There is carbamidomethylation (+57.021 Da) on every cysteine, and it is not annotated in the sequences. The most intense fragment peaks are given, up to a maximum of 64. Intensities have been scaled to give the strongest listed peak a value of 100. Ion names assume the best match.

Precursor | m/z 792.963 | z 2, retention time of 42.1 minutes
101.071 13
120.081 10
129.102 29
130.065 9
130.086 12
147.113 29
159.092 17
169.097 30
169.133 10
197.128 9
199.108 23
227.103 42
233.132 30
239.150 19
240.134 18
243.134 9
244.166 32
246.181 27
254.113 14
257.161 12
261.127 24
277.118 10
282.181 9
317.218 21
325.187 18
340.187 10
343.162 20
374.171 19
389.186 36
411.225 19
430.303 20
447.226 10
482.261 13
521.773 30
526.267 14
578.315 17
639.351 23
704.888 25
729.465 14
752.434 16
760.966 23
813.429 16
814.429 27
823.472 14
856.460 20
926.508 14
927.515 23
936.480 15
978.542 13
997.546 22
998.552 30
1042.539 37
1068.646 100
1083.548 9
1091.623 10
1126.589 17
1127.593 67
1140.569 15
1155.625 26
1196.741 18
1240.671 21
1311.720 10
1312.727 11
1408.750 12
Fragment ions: 147.11 = y1, 246.18 = y2, 317.22 = y3, 430.30 = y4, 729.47 = y6, 1068.65 = y9, 1196.74 = y10, 261.13 = b2, 389.19 = b3, 856.46 = b7, 1042.54 = b8, 521.77 = b8^2, 1155.63 = b9, 578.32 = b9^2, 129.10 = y1-H2O, 130.09 = y1-NH3, 197.13 = b2-CH4SO, 325.19 = b3-CH4SO, 978.54 = b8-CH4SO, 1091.62 = b9-CH4SO, 233.13 = a2, 760.97 = prec-CH4SO^2, 340.19 = internal-PIE, 526.27 = internal-PIEW, 639.35 = internal-PIEWI, 752.43 = internal-PIEWII, 101.07 = Imm-Q, 159.09 = Imm-W
Rank 1: M(+15.99)LQKPIEWIIAVK, 0.99
Molecular formula: C75H125N17O18S
Calculated monoisotopic mass: 1583.9109 Da
Matched intensity: 49%
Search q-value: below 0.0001
Precursor neutral mass: 1583.911 Da
Stretches of unproven order: M1-L2, P5-E7
Further peaks fit a co-eluting peptide: SSPAIEAIFEAYRK, charge 2, m/z 791.42; its peaks: 343.16 = b4, 813.43 = y6, 926.51 = y7, 997.55 = y8, 1126.59 = y9

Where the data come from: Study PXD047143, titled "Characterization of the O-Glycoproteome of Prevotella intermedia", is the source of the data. Taxon: Prevotella intermedia ATCC 25611 = DSM 20706. Cleaved with trypsin. Instrument used: Orbitrap Fusion Lumos.